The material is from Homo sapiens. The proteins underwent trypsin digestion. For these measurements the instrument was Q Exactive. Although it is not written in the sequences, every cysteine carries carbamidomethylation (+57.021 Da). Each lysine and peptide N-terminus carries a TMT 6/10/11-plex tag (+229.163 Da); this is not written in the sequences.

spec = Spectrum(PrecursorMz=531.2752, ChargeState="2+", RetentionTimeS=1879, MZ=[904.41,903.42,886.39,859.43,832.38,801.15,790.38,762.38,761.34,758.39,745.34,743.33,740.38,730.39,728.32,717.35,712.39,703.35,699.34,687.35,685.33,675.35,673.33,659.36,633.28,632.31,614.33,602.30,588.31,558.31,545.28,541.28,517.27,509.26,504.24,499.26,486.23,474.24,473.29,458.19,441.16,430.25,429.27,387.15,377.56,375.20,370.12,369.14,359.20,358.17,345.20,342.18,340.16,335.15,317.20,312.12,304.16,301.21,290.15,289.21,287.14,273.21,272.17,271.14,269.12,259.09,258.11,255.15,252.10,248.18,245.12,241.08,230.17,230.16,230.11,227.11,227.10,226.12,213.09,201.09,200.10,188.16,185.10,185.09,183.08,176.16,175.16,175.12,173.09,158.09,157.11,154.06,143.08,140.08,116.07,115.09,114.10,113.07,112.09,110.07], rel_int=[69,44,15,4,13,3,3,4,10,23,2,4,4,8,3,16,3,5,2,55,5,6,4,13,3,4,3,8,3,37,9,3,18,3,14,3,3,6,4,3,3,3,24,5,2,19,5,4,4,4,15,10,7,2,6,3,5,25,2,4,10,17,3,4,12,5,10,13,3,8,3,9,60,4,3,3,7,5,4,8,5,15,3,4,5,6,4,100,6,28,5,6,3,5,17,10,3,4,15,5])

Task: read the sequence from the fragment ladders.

For precursor m/z 531.2752 and charge 2+: neutral mass 1060.536 Da.

y series, C-terminal end first, starting from the mass of water plus a proton (19.018):
y1 175.12: +156.10 = R
y2 304.16: +129.04 = E
y3 375.20: +71.04 = A
y4 504.24: +129.04 = E
y5 633.28: +129.04 = E
y6 761.34: +128.06 = Q
Going from the last y ion to the whole peptide (MH+): 300.20 = A with the terminal +229.16

Take a proton (1.007) as the start and read the b series from the N-terminus:
b1 301.21: +300.20 = A with the terminal +229.16
b2 429.27: +128.06 = Q
b3 558.31: +129.04 = E
b4 687.35: +129.04 = E
b5 758.39: +71.04 = A
MH+ minus water minus the last b ion: 285.14 = a gap (could be E + R, or V + W, in either order)

It matches AQEEAER, which is 1060.535 Da by calculation.

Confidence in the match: confident, 99%
Peak labels: R-17 immonium = 112.09; y1-18 = 157.11; y1-17 = 158.09; y1 = 175.12; cleaved tag = 230.17; a1 = 273.21; y2-17 = 287.14; b1 = 301.21; y2 = 304.16; y3-17 = 358.17; int(QEE-18) = 369.14; y3 = 375.20; int(QEE) = 387.15; b2 = 429.27; int(QEEA) = 458.19; y4-18 = 486.23; y4 = 504.24; b3-17 = 541.28; b3 = 558.31; y5 = 633.28; a4 = 659.36; b4 = 687.35; a5 = 730.39; b5-18 = 740.38; y6-18 = 743.33; b5 = 758.39; y6 = 761.34